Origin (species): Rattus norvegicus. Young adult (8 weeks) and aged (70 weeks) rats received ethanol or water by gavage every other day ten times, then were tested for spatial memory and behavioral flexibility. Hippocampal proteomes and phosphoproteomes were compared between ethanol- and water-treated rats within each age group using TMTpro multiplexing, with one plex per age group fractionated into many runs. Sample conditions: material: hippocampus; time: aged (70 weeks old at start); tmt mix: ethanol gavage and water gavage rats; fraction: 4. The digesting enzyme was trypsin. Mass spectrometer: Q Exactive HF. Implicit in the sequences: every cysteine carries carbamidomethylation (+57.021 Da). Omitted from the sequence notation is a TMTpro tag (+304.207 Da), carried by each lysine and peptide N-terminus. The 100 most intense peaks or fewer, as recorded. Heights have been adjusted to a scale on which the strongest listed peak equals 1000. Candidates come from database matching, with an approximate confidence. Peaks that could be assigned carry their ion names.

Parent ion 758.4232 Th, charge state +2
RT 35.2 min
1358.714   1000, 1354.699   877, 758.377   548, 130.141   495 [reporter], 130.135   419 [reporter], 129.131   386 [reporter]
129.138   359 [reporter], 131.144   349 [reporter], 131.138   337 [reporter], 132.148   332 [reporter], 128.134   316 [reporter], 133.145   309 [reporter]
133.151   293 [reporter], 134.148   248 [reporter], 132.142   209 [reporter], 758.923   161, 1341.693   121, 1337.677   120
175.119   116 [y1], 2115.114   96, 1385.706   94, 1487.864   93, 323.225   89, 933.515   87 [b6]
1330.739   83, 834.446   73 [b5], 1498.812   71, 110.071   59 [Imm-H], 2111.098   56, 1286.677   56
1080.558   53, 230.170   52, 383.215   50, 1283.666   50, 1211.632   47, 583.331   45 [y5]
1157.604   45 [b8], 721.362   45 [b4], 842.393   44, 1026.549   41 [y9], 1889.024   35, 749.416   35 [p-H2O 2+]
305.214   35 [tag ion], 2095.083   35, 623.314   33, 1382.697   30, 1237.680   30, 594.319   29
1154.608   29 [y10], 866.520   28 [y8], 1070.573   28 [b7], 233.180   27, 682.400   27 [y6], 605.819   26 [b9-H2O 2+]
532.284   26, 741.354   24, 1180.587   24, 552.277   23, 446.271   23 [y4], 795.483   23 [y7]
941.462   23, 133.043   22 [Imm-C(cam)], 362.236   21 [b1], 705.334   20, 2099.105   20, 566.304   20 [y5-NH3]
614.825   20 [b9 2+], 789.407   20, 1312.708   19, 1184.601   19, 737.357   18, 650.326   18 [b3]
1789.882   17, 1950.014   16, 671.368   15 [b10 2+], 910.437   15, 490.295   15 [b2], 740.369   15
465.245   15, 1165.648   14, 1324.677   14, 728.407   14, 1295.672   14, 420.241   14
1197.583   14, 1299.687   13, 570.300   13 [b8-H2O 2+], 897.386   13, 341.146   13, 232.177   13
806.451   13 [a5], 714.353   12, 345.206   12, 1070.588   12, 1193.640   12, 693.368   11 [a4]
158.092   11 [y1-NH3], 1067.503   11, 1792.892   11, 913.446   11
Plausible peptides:
1) GQCALVHSALR: confident
PTMs: only the fixed ones | Calculated mass: 1514.8312 Da | Backbone bonds with an ion: 10 of 10 | Protein match: Protein TANC1 (Tanc1, Q6F6B3) | Location: 991-1001 | Species: Rattus norvegicus | Observed mass: 1514.832 Da | Stretches of unproven order: none